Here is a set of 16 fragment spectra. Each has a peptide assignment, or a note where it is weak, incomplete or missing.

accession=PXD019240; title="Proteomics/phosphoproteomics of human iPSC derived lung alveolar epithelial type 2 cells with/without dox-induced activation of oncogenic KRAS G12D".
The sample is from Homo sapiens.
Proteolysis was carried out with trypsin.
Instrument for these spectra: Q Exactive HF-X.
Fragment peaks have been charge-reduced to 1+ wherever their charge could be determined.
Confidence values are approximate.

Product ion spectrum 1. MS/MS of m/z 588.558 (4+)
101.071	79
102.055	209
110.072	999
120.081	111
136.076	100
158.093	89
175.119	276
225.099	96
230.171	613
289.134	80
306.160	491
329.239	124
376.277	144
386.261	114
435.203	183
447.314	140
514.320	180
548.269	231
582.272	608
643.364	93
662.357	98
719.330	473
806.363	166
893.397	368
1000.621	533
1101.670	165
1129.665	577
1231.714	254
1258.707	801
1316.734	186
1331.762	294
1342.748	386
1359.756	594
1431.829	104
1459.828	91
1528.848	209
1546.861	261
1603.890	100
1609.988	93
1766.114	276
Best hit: [TMT6plex]-VGQEK[TMT6plex]EETVSSHFEMR (very high, 99%)
Modified residues: a TMT 6/10/11-plex tag on the N-terminus and a TMT 6/10/11-plex tag on K5; Cleavages seen: 15 of 15; Protein's organism: Homo sapiens
Fragment matches:
110.072 → immonium H
1258.707 → b7
230.171 → whole tag
582.272 → y4
1359.756 → b8
1129.665 → b6
1000.621 → b5
306.160 → y2
719.330 → y5
893.397 → y7
1331.762 → a8
175.119 → y1
102.055 → immonium E
435.203 → y3
514.320 → b3
806.363 → y6
1101.670 → a6
329.239 → b1
386.261 → b2
120.081 → immonium F
225.099 → internal SH
643.364 → b4
158.093 → y1-NH3
289.134 → y2-NH3
101.071 → immonium Q

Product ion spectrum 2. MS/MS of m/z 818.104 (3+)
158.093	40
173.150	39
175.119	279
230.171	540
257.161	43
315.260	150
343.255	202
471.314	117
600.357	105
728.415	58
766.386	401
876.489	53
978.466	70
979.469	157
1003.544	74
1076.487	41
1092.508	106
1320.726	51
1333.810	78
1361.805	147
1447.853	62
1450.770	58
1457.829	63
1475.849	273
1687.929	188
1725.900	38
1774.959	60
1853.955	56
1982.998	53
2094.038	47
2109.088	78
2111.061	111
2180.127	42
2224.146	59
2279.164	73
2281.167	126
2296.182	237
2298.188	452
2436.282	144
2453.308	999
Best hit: [TMT6plex]-IQEQFQK[TMT6plex]NPDSYNGAVR (very high, 99%)
Modified residues: a TMT 6/10/11-plex tag on the N-terminus and a TMT 6/10/11-plex tag on K7; Cleavages seen: 9 of 16; Protein's organism: Homo sapiens
Fragment matches:
230.171 → whole tag
766.386 → y7
175.119 → y1
343.255 → b1
315.260 → a1
471.314 → b2
1092.508 → y10
600.357 → b3
1003.544 → b6
978.466 → y9
1457.829 → b8-NH3
728.415 → b4
257.161 → y2-NH3
158.093 → y1-NH3

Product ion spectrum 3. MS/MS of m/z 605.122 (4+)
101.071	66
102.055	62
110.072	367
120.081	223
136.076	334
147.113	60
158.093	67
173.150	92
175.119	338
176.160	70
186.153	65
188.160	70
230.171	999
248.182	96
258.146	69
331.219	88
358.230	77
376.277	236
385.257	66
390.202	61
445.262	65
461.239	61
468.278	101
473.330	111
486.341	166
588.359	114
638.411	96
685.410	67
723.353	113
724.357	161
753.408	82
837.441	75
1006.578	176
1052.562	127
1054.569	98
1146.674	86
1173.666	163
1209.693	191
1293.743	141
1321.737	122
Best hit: [TMT6plex]-QVLDYVK[TMT6plex]EGGHK[TMT6plex]K[TMT6plex] (high, 90%)
Modified residues: a TMT 6/10/11-plex tag on the N-terminus, a TMT 6/10/11-plex tag on K7, a TMT 6/10/11-plex tag on K12 and a TMT 6/10/11-plex tag on K13; Cleavages seen: 3 of 12; Protein's organism: Homo sapiens
Fragment matches:
230.171 → whole tag
110.072 → immonium H
136.076 → immonium Y
376.277 → y1
358.230 → b1
685.410 → b4
101.071 → immonium Q
102.055 → immonium E

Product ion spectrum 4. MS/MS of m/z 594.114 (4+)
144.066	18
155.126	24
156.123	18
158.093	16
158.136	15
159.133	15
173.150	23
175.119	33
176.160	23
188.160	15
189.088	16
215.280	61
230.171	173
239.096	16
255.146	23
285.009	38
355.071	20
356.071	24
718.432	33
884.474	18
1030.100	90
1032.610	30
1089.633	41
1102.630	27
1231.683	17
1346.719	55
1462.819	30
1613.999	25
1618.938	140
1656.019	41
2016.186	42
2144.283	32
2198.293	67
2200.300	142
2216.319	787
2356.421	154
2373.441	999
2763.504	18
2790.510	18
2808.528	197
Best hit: [TMT6plex]-SEAGK[TMT6plex]K[TMT6plex]GPGRPTGSK[TMT6plex] (low, 60%)
Fragment matches:
2373.441 → p
230.171 → whole tag
1656.019 → b10
718.432 → y5

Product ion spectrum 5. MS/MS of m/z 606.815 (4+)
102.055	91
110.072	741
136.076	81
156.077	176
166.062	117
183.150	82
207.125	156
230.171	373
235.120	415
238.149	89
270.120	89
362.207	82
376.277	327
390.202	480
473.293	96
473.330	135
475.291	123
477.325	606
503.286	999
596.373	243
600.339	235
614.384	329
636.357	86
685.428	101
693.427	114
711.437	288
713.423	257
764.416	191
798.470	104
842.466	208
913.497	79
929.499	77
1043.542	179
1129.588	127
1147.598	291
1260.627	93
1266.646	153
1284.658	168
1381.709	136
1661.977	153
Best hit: [TMT6plex]-C[Carbamidomethyl]LPIESNPHSFDSPHTK[TMT6plex] (very high, 99%)
Modified residues: a TMT 6/10/11-plex tag on the N-terminus, carbamidomethylation on C1 and a TMT 6/10/11-plex tag on K17; Cleavages seen: 15 of 16; Protein's organism: Homo sapiens
Fragment matches:
503.286 → b2
110.072 → immonium H
477.325 → y2
390.202 → b1
235.120 → internal PH
230.171 → whole tag
614.384 → y3
376.277 → y1
1147.598 → y8
711.437 → y4
713.423 → b4
596.373 → y3-H2O
600.339 → b3
842.466 → b5
1043.542 → b7
1284.658 → y9
207.125 → internal PH-CO
1266.646 → y9-H2O
1381.709 → y10
1129.588 → y8-H2O
475.291 → a2
693.427 → y4-H2O
798.470 → y5
685.428 → a4
1260.627 → b9-NH3
102.055 → immonium E
362.207 → a1
913.497 → y6
929.499 → b6

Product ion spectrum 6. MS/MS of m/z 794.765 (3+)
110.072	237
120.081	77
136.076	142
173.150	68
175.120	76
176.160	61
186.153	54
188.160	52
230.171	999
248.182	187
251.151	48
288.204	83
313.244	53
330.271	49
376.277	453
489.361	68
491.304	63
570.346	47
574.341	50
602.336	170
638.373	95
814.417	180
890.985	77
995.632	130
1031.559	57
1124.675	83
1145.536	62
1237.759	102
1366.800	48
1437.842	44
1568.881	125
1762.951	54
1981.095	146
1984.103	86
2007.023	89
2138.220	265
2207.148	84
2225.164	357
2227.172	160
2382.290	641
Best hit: [Acetyl]-SDK[TMT6plex]PDMAEIEK[TMT6plex]FDK[TMT6plex] (very high, 99%)
Modified residues: acetylation on the N-terminus, a TMT 6/10/11-plex tag on K3, a TMT 6/10/11-plex tag on K11 and a TMT 6/10/11-plex tag on K14; Cleavages seen: 11 of 13; Protein's organism: Homo sapiens
Fragment matches:
230.171 → whole tag
2382.290 → p
376.277 → y1
2138.220 → y12
814.417 → b5
602.336 → b3
995.632 → y4
1568.881 → y9
1237.759 → y6
638.373 → y3
2007.023 → b13
1124.675 → y5
120.081 → immonium F
890.985 → y11++
491.304 → y2
1145.536 → b8
1762.951 → y11-H2O
574.341 → a3
1366.800 → y7
570.346 → internal DK[TMT6plex]P
1437.842 → y8

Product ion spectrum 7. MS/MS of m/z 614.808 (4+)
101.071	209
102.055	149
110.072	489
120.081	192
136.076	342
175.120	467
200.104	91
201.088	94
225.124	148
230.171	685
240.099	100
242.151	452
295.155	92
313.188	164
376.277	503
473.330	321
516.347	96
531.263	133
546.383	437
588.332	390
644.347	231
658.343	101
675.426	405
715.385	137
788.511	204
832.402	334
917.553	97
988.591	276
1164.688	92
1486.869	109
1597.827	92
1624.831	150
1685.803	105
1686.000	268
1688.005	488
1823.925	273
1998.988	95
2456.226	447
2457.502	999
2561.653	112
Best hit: [TMT6plex]-RSDEDYLYREELAQFHR (high, 90%)
Modified residues: a TMT 6/10/11-plex tag on the N-terminus; Cleavages seen: 5 of 16; Protein's organism: Homo sapiens
Fragment matches:
230.171 → whole tag
110.072 → immonium H
175.120 → y1
2456.226 → p
588.332 → b3
136.076 → immonium Y
832.402 → b5
101.071 → immonium Q
120.081 → immonium F
313.188 → internal LAQ
1624.831 → y12
102.055 → immonium E
1685.803 → b11
658.343 → y5
295.155 → y2-NH3

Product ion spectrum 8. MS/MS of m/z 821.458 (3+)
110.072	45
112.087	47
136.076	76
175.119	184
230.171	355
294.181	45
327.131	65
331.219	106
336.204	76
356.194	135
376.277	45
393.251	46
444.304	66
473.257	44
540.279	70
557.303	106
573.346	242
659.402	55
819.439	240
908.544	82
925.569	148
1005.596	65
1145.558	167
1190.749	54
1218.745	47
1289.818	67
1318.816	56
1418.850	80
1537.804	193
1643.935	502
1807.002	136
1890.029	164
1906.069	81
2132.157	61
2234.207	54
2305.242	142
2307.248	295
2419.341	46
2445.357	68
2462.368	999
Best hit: [TMT6plex]-TLEPVRPPVVPNDYVPSPTR (very high, 99%)
Modified residues: a TMT 6/10/11-plex tag on the N-terminus; Cleavages seen: 10 of 19; Protein's organism: Homo sapiens
Fragment matches:
2462.368 → p
1643.935 → b13
230.171 → whole tag
573.346 → b3
819.439 → y7
1537.804 → y14
175.119 → y1
1145.558 → y10
1890.029 → y17
925.569 → b6
1807.002 → b14
356.194 → y3-NH3
557.303 → y5
331.219 → b1
908.544 → b6-NH3
1906.069 → b15
136.076 → immonium Y
540.279 → y5-NH3
444.304 → b2
1005.596 → b7-NH3
327.131 → internal PND
2132.157 → y19
1190.749 → a9
1218.745 → b9
112.087 → immonium R-NH3
393.251 → internal PPVV
294.181 → internal PPV

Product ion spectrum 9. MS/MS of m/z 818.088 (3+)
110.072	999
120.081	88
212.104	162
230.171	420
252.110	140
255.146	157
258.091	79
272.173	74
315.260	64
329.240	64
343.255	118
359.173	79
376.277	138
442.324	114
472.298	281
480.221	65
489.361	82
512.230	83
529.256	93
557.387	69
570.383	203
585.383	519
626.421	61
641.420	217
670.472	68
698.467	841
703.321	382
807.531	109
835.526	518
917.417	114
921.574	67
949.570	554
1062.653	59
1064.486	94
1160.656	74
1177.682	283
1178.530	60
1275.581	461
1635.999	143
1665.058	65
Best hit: [TMT6plex]-IELLHNIDPNFVDSSPC[Carbamidomethyl]PR (very high, 99%)
Modified residues: a TMT 6/10/11-plex tag on the N-terminus and carbamidomethylation on C17; Cleavages seen: 14 of 18; Protein's organism: Homo sapiens
Fragment matches:
110.072 → immonium H
698.467 → b4
949.570 → b6
585.383 → b3
835.526 → b5
1275.581 → y11
230.171 → whole tag
703.321 → y6
1177.682 → b8
472.298 → b2
212.104 → internal PN
255.146 → y2-NH3
252.110 → internal HN
343.255 → b1
917.417 → y8
807.531 → a5
1064.486 → y9
529.256 → y4
120.081 → immonium F
512.230 → y4-NH3
359.173 → internal PNF
258.091 → internal PC[Carbamidomethyl]
1160.656 → b8-NH3
272.173 → y2
557.387 → a3
670.472 → a4
921.574 → a6
480.221 → internal HNID
315.260 → a1
1178.530 → y10
1062.653 → b7

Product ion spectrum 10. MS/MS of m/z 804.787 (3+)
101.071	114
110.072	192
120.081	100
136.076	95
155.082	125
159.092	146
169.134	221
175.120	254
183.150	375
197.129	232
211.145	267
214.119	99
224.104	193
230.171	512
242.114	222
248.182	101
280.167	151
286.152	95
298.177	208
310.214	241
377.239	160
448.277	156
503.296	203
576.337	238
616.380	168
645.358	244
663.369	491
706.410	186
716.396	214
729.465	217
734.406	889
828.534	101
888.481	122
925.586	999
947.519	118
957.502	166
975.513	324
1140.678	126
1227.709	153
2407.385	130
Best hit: [TMT6plex]-FAQSAPGSPLSSQPVLITVQR (very high, 99%)
Modified residues: a TMT 6/10/11-plex tag on the N-terminus; Cleavages seen: 15 of 20; Protein's organism: Homo sapiens
Fragment matches:
925.586 → y8
734.406 → b5
230.171 → whole tag
663.369 → b4
183.150 → internal PL-CO
975.513 → b8
211.145 → internal PL
175.120 → y1
645.358 → b4-H2O
310.214 → internal PVL
576.337 → b3
197.129 → internal PV
242.114 → internal PGS
169.134 → internal PV-CO
729.465 → y6
716.396 → b5-H2O
298.177 → internal SPL
503.296 → y4
224.104 → internal PGS-H2O
706.410 → a5
616.380 → y5
957.502 → b8-H2O
377.239 → b1
448.277 → b2
1227.709 → y11
280.167 → internal SPL-H2O
1140.678 → y10
155.082 → internal PG
888.481 → b7
947.519 → a8
101.071 → immonium Q
828.534 → y7
120.081 → immonium F
286.152 → y2-NH3

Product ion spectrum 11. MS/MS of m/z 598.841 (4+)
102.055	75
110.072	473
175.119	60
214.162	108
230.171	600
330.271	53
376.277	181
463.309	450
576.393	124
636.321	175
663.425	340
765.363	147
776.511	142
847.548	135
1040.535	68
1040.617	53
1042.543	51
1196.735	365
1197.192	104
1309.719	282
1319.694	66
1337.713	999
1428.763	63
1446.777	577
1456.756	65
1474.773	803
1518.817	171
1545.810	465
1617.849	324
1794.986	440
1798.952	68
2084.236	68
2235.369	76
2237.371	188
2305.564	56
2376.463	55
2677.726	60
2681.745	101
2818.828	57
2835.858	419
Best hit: [TMT6plex]-YNEESQK[TMT6plex]HAALSLSK[TMT6plex] (very high, 99%)
Modified residues: a TMT 6/10/11-plex tag on the N-terminus, a TMT 6/10/11-plex tag on K7 and a TMT 6/10/11-plex tag on K15; Cleavages seen: 10 of 14; Protein's organism: Homo sapiens
Fragment matches:
1337.713 → b7
1474.773 → b8
230.171 → whole tag
1446.777 → a8
110.072 → immonium H
1545.810 → b9
463.309 → y2
663.425 → y4
1309.719 → a7
376.277 → y1
636.321 → b3
765.363 → b4
776.511 → y5
847.548 → y6
576.393 → y3
102.055 → immonium E
1798.952 → b12-H2O
1319.694 → b7-H2O
1456.756 → b8-H2O

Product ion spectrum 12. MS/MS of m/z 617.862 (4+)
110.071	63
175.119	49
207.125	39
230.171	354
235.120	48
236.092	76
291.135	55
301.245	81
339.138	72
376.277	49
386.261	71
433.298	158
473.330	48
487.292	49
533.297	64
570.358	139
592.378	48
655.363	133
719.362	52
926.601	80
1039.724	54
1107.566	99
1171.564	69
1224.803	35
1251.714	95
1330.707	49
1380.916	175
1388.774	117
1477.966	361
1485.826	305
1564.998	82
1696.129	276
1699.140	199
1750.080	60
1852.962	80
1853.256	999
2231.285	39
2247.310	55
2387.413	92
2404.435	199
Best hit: [TMT6plex]-VGM[Oxidation]ADANSPPK[TMT6plex]PLSK[TMT6plex]PR (very high, 99%)
Modified residues: a TMT 6/10/11-plex tag on the N-terminus, oxidation on M3, a TMT 6/10/11-plex tag on K11 and a TMT 6/10/11-plex tag on K15; Cleavages seen: 8 of 16; Protein's organism: Homo sapiens
Fragment matches:
1477.966 → y9
230.171 → whole tag
1380.916 → y8
655.363 → b5-CH4SO
1564.998 → y10
301.245 → a1
926.601 → y6
386.261 → b2
533.297 → b3
1750.080 → y12
719.362 → b5
175.119 → y1

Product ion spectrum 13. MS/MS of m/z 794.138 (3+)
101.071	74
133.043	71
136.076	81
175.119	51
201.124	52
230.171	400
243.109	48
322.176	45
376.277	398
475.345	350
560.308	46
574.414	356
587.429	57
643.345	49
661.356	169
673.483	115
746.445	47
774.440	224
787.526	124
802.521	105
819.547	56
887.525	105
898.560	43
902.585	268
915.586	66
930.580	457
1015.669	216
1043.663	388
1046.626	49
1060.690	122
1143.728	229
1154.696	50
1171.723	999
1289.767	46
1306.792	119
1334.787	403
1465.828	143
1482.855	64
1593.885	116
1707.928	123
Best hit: [TMT6plex]-K[TMT6plex]TNQLQYMQNVVVK[TMT6plex] (very high, 99%)
Modified residues: a TMT 6/10/11-plex tag on the N-terminus, a TMT 6/10/11-plex tag on K1 and a TMT 6/10/11-plex tag on K14; Cleavages seen: 12 of 13; Protein's organism: Homo sapiens
Fragment matches:
1171.723 → b6
930.580 → b4
1334.787 → b7
230.171 → whole tag
376.277 → y1
1043.663 → b5
574.414 → y3
475.345 → y2
902.585 → a4
1143.728 → a6
1015.669 → a5
1465.828 → b8
787.526 → y5
1707.928 → b10
1306.792 → a7
1593.885 → b9
673.483 → y4
802.521 → b3
136.076 → immonium Y
101.071 → immonium Q
915.586 → y6
587.429 → b1
1154.696 → b6-NH3
1046.626 → y7
243.109 → internal NQ
898.560 → y6-NH3

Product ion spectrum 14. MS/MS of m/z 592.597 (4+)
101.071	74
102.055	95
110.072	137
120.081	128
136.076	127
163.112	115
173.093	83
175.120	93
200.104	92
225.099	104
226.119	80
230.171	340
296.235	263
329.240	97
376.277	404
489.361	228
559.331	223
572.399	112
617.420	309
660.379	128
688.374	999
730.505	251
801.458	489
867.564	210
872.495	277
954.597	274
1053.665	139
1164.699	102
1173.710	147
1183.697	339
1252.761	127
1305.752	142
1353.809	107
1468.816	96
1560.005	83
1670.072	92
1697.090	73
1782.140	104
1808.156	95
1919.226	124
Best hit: [TMT6plex]-VTEELAAATAQVSHLQLK[TMT6plex] (very high, 99%)
Modified residues: a TMT 6/10/11-plex tag on the N-terminus and a TMT 6/10/11-plex tag on K18; Cleavages seen: 14 of 17; Protein's organism: Homo sapiens
Fragment matches:
688.374 → b4
801.458 → b5
376.277 → y1
230.171 → whole tag
617.420 → y3
872.495 → b6
954.597 → y6
730.505 → y4
489.361 → y2
559.331 → b3
867.564 → y5
1053.665 → y7
110.072 → immonium H
660.379 → a4
1252.761 → y9
1353.809 → y10
225.099 → internal SH
1164.699 → y8-NH3
329.240 → b1
102.055 → immonium E
200.104 → internal AQ
173.093 → internal AT
101.071 → immonium Q

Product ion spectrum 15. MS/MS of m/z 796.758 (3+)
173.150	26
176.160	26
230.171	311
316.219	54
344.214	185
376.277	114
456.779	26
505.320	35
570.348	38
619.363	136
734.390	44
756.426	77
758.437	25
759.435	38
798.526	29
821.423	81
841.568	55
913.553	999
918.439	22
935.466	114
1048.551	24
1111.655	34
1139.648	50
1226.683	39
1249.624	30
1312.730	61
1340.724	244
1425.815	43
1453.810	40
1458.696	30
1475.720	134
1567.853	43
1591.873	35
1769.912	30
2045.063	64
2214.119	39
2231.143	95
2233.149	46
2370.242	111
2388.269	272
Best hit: [TMT6plex]-NPK[TMT6plex]DPESNINSDNEK[TMT6plex] (very high, 99%)
Modified residues: a TMT 6/10/11-plex tag on the N-terminus, a TMT 6/10/11-plex tag on K3 and a TMT 6/10/11-plex tag on K15; Cleavages seen: 12 of 14; Protein's organism: Homo sapiens
Fragment matches:
913.553 → b4
230.171 → whole tag
2388.269 → p
1340.724 → b8
344.214 → b1
619.363 → y3
1475.720 → y11
376.277 → y1
935.466 → y6
821.423 → y5
2045.063 → y14
1312.730 → a8
316.219 → a1
1139.648 → b6
734.390 → y4
1425.815 → a9
1567.853 → b10
1453.810 → b9
1226.683 → b7
570.348 → internal PK[TMT6plex]D
505.320 → y2
1111.655 → a6
1769.912 → b12
1249.624 → y9
1458.696 → y11-NH3
798.526 → b3
1048.551 → y7
918.439 → y6-NH3

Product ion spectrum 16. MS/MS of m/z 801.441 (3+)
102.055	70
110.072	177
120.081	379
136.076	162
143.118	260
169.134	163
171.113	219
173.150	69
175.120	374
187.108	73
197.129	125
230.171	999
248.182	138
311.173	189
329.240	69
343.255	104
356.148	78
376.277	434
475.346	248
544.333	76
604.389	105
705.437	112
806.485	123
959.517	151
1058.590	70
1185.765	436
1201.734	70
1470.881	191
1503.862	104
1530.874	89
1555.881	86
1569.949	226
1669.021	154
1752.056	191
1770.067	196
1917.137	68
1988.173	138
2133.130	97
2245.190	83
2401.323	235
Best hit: [TMT6plex]-LWSNK[TMT6plex]LTSDLTFAYER (high, 90%)
Modified residues: a TMT 6/10/11-plex tag on the N-terminus and a TMT 6/10/11-plex tag on K5; Cleavages seen: 4 of 15; Protein's organism: Homo sapiens
Fragment matches:
230.171 → whole tag
120.081 → immonium F
175.120 → y1
136.076 → immonium Y
343.255 → b1
1503.862 → b9
544.333 → b5++
102.055 → immonium E